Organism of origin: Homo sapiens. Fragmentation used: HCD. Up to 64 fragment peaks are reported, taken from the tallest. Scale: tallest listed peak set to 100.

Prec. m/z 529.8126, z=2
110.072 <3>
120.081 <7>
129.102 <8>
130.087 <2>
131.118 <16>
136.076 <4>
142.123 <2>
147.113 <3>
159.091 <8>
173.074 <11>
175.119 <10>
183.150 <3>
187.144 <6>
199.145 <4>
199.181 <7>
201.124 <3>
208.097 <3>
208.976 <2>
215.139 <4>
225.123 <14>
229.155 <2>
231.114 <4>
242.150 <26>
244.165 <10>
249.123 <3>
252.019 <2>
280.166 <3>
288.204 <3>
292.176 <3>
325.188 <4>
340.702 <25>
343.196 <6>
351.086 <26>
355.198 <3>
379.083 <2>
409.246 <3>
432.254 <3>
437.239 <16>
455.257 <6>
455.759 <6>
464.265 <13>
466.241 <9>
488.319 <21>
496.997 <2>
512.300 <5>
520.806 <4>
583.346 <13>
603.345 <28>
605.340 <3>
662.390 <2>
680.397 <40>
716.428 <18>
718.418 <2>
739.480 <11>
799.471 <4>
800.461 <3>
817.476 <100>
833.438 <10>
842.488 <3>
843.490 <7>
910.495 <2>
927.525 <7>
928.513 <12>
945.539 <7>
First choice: IQTIDSLLR
Reliability: 0.99
Modified residues: none
Elemental formula: C46H83N13O15
Calculated monoisotopic mass: 1057.6132 Da
Residues whose order the peaks leave open: S6-L7
What each peak is: 817.476: y7, 603.345: y5, 242.150: b2, 488.319: y4, 716.428: y6, 225.123: b2-NH3, 464.265: y8-H2O^2, 928.513: y8-NH3, 175.119: y1, 945.539: y8, 927.525: y8-H2O, 187.144: internal TI-CO, 343.196: b3, 520.806: parent-H2O^2, 799.471: y7-H2O, 325.188: b3-H2O, 215.139: internal TI, 288.204: y2, 201.124: internal SL, 409.246: y7^2